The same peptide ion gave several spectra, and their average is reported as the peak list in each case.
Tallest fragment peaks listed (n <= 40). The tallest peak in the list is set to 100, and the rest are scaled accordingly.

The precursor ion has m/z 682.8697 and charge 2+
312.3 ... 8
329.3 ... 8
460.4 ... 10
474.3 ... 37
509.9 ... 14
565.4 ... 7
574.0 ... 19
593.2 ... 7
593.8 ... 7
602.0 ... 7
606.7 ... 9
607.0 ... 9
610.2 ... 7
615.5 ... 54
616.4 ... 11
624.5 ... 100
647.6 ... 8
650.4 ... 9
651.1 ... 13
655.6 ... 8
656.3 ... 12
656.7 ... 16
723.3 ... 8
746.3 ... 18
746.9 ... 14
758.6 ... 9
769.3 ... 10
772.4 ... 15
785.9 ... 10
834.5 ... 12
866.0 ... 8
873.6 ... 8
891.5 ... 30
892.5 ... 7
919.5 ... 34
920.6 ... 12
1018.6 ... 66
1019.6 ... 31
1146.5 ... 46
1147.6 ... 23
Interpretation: RGLFPSNFVQTV
P(correct): 99%
Other possibilities: nothing close
Mods: none; Elemental formula: C63H97N17O17; Calculated monoisotopic mass: 1363.7248 Da; Cleavages seen: 6 of 11; Source protein: Cell division control protein 15 (cdc15, Q09822); Species: Schizosaccharomyces pombe
Fragment ions: 329.3 y_3-18; 460.4 b_8^2; 474.3 b_4; 509.9 b_9^2; 574.0 b_10^2; 593.2 y_5; 624.5 b_11^2; 772.4 b_7; 891.5 y_8; 892.5 y_8 M+1; 919.5 b_8; 920.6 b_8 M+1; 1018.6 b_9; 1019.6 b_9 M+1; 1146.5 b_10; 1147.6 b_10 M+1

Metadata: This one is from Schizosaccharomyces pombe. Fragmentation technique: CID. Low-resolution MS/MS; allow 0.5 m/z on fragment masses.